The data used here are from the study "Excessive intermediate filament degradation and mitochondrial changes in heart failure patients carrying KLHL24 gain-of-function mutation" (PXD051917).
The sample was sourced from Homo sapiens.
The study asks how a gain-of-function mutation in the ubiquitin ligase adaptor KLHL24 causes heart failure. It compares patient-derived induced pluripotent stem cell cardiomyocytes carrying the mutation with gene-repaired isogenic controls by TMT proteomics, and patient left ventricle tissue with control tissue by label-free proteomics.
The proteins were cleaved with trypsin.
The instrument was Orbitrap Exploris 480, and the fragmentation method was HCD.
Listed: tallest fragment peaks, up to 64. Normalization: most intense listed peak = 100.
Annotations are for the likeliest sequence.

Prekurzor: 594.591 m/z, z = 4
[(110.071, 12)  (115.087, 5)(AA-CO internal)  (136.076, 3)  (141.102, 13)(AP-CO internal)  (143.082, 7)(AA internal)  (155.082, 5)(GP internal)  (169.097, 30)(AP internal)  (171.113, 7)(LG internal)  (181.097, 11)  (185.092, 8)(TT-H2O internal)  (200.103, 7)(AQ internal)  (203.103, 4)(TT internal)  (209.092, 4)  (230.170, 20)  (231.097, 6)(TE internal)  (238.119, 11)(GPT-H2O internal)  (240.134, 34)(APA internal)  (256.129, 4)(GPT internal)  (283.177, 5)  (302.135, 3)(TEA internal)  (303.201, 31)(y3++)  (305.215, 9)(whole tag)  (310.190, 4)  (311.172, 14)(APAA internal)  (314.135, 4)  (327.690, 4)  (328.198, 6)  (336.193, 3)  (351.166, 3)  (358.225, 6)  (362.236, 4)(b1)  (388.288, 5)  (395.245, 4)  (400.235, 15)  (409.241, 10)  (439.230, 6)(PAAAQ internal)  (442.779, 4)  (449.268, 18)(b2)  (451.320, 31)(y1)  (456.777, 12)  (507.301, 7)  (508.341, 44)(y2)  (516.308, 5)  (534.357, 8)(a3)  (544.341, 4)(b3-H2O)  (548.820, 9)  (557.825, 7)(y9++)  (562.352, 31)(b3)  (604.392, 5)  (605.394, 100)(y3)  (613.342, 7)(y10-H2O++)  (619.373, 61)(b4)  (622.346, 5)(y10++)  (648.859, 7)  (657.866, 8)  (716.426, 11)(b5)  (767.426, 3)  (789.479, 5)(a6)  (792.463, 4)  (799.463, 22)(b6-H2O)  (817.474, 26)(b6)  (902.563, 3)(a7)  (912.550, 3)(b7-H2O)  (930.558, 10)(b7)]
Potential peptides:
1. (+304.21)-GSLGPTLTTEAPAAAQPGK(+304.21), firm
PTMs: a TMTpro tag on the N-terminus and a TMTpro tag on K19
Chemical formula: C92[13C]14H177N23[15N]4O33
Calculated mass: 2374.3353 Da
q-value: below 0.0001
Protein match: Myosin light chain kinase 3 (MYLK3, Q32MK0)
Residues: 354-372
Taxon: Homo sapiens
Measured neutral mass: 2374.335 Da
Order taken from the database: A11-Q16